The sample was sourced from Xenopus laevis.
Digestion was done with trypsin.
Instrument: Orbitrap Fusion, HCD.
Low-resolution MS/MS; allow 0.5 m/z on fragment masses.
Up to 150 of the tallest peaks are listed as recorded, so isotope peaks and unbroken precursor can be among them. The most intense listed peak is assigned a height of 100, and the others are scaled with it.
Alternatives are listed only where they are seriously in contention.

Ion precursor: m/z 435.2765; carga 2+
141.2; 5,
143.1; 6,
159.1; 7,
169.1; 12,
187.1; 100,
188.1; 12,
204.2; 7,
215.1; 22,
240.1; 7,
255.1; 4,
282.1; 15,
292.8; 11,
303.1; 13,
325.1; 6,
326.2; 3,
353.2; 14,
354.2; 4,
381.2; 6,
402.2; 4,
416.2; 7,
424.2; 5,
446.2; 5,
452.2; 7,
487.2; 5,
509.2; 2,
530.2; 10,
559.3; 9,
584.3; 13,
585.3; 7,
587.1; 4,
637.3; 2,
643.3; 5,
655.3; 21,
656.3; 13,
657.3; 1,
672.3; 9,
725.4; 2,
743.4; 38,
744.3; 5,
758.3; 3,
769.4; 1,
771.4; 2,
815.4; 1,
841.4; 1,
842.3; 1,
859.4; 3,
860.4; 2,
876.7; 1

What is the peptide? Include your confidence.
{"TIAPALVGK": 0.99}

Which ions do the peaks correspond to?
{"187.1": "a(2)", "215.1": "b(2)", "655.3": "y(7)", "584.3": "y(6)", "303.1": "y(3)", "292.8": "y(6)^2", "204.2": "y(2)", "416.2": "y(4)", "487.2": "y(5)", "637.3": "y(7)-H2O"}